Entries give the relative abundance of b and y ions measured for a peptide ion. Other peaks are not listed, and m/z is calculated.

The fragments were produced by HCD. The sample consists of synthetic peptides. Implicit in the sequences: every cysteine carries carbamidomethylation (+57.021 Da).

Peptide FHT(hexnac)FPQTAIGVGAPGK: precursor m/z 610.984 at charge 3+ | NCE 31
147.113  5.0 (y1)
204.134  6.0 (y2)
285.135  100.0 (b2)
301.187  93.0 (y3)
372.224  7.0 (y4)
429.246  26.0 (y5)
528.314  8.0 (y6)
548.311  5.0 (y12(2+))
585.336  53.0 (y7)
698.420  18.0 (y8)
769.457  9.0 (y9)
870.504  8.0 (y10)
998.563  2.0 (y11)
1095.616  77.0 (y12)
1242.684  26.0 (y13)

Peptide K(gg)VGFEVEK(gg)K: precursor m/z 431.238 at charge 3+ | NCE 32
147.113  37.0 (y1)
309.184  4.0 (y4(2+))
338.177  13.0 (b5(2+))
342.214  26.0 (b2)
389.251  95.0 (y2)
399.235  45.0 (b3)
447.240  12.0 (y6(2+))
518.293  100.0 (y3)
525.285  9.0 (y8(2+))
546.303  53.0 (b4)
617.362  62.0 (y4)
675.346  54.0 (b5)
746.404  25.0 (y5)
774.414  5.0 (b6)
893.473  13.0 (y6)
950.494  7.0 (y7)

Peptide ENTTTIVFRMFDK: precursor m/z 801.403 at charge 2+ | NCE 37
147.113  25.0 (y1)
244.093  48.0 (b2)
262.140  18.0 (y2)
345.140  17.0 (b3)
409.208  11.0 (y3)
528.289  3.0 (y8(2+))
540.249  10.0 (y4)
696.350  21.0 (y5)
843.418  59.0 (y6)
942.487  100.0 (y7)
1055.571  56.0 (y8)
1156.618  66.0 (y9)
1257.666  36.0 (y10)
1340.667  5.0 (b11)
1358.714  19.0 (y11)

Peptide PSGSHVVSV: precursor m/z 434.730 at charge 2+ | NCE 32
118.086  9.0 (y1)
185.092  4.0 (b2)
205.118  34.0 (y2)
233.606  32.0 (b5(2+))
283.140  46.0 (b6(2+))
304.187  2.0 (y3)
329.146  3.0 (b4)
332.674  10.0 (b7(2+))
376.190  6.0 (b8(2+))
466.204  100.0 (b5)
540.314  2.0 (y5)
565.273  38.0 (b6)
664.341  6.0 (b7)
684.367  1.0 (y7)
751.373  2.0 (b8)
771.400  6.0 (y8)

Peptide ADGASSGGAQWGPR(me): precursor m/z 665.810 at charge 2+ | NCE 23
187.071  3.0 (b2)
189.135  2.0 (y1)
244.093  33.0 (b3)
286.187  15.0 (y2)
315.130  40.0 (b4)
343.209  44.0 (y3)
402.162  18.0 (b5)
421.717  3.0 (y8(2+))
489.194  14.0 (b6)
508.749  29.0 (y10(2+))
529.288  35.0 (y4)
544.268  4.0 (y11(2+))
546.215  2.0 (b7)
572.778  37.0 (y12(2+))
630.292  11.0 (y13(2+))
657.347  32.0 (y5)
674.274  10.0 (b9)
728.384  15.0 (y6)
785.405  36.0 (y7)
802.333  11.0 (b10)
842.427  90.0 (y8)
929.459  76.0 (y9)
988.412  17.0 (b11)
1016.491  100.0 (y10)
1045.433  10.0 (b12)
1144.549  6.0 (y12)

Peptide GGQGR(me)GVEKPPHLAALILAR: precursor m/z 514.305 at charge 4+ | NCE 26
115.050  5.0 (b2)
175.119  4.0 (y1)
236.666  2.0 (y4(2+))
243.109  2.0 (b3)
246.156  9.0 (y2)
293.208  1.0 (y5(2+))
313.672  4.0 (b7(2+))
359.240  34.0 (y3)
378.193  1.0 (b8(2+))
405.551  31.0 (b12(3+))
420.787  5.0 (y8(2+))
442.241  5.0 (b9(2+))
443.246  41.0 (b13(3+))
466.925  64.0 (b14(3+))
472.324  44.0 (y4)
489.316  2.0 (y9(2+))
490.604  69.0 (b15(3+))
528.299  18.0 (b16(3+))
537.843  2.0 (y10(2+))
565.993  3.0 (b17(3+))
585.408  27.0 (y5)
586.369  32.0 (y11(2+))
604.704  43.0 (y17(3+))
607.823  100.0 (b12(2+))
626.337  6.0 (b7)
647.390  26.0 (y18(3+))
650.417  4.0 (y12(2+))
656.445  52.0 (y6)
664.365  7.0 (b13(2+))
666.397  2.0 (y19(3+))
699.884  4.0 (b14(2+))
714.938  8.0 (y13(2+))
727.482  47.0 (y7)
735.402  23.0 (b15(2+))
755.379  10.0 (b8)
791.944  29.0 (b16(2+))
840.567  5.0 (y8)
848.486  10.0 (b17(2+))
883.474  2.0 (b9)

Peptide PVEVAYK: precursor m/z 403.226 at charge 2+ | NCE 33
147.113  77.0 (y1)
197.128  48.0 (b2)
310.176  100.0 (y2)
326.171  57.0 (b3)
381.213  68.0 (y3)
425.239  30.0 (b4)
480.282  40.0 (y4)
496.277  15.0 (b5)
609.324  64.0 (y5)
708.393  60.0 (y6)

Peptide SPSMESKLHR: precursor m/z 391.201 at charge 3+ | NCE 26
175.119  18.1 (y1)
185.092  24.5 (b2)
213.135  2.1 (y3(2+))
312.178  14.9 (y2)
320.698  20.2 (y5(2+))
425.262  21.3 (y3)
450.740  18.1 (y7(2+))
494.256  100.0 (y8(2+))
499.242  5.3 (b9(2+))
542.782  30.9 (y9(2+))
553.357  4.3 (y4)
619.239  1.1 (b6)
640.389  14.9 (y5)
769.432  11.7 (y6)
900.472  2.1 (y7)
987.504  2.1 (y8)

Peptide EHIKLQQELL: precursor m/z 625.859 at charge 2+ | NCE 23
132.102  3.0 (y1)
245.186  17.0 (y2)
267.109  20.0 (b2)
374.229  3.0 (y3)
375.219  1.0 (b6(2+))
380.193  13.0 (b3)
439.248  2.0 (b7(2+))
502.287  7.0 (y4)
503.769  48.0 (b8(2+))
508.288  3.0 (b4)
560.311  100.0 (b9(2+))
561.338  7.0 (y9(2+))
621.372  5.0 (b5)
630.346  3.0 (y5)
743.430  3.0 (y6)
749.430  8.0 (b6)
871.525  14.0 (y7)
877.489  7.0 (b7)
984.609  16.0 (y8)
1006.532  12.0 (b8)
1119.616  2.0 (b9)

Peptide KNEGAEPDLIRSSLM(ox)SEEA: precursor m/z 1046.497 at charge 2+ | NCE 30
243.145  28.6 (b2)
372.188  21.4 (b3)
500.246  21.4 (b5)
629.289  100.0 (b6)
755.897  14.3 (b14(2+))
829.414  21.4 (b15(2+))
841.369  28.6 (b8)
872.930  7.1 (b16(2+))
937.452  50.0 (b17(2+))
1001.973  57.1 (b18(2+))
1025.457  14.3 (y9)
1067.537  14.3 (b10)
1138.541  7.1 (y10)
1251.625  21.4 (y11)
1463.705  42.8 (y13)

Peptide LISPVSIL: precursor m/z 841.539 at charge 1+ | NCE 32
227.175  32.0 (b2)
245.186  7.0 (y2)
314.207  35.0 (b3)
332.218  11.0 (y3)
411.260  10.0 (b4)
510.329  35.0 (b5)
528.339  100.0 (y5)
597.361  43.0 (b6)
615.371  33.0 (y6)
710.445  10.0 (b7)

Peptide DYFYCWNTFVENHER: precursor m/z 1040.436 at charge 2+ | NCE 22
684.306  50.0 (y5)
827.857  100.0 (y12(2+))
901.391  50.0 (y13(2+))
982.923  50.0 (y14(2+))
1145.533  50.0 (y9)

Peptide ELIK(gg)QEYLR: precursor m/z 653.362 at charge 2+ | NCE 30
175.119  33.0 (y1)
243.134  43.0 (b2)
288.203  16.0 (y2)
451.266  25.0 (y3)
475.756  45.0 (y6(2+))
532.298  43.0 (y7(2+))
580.309  36.0 (y4)
588.840  7.0 (y8(2+))
708.367  100.0 (y5)
855.457  3.0 (b6)
950.505  89.0 (y6)
1063.589  38.0 (y7)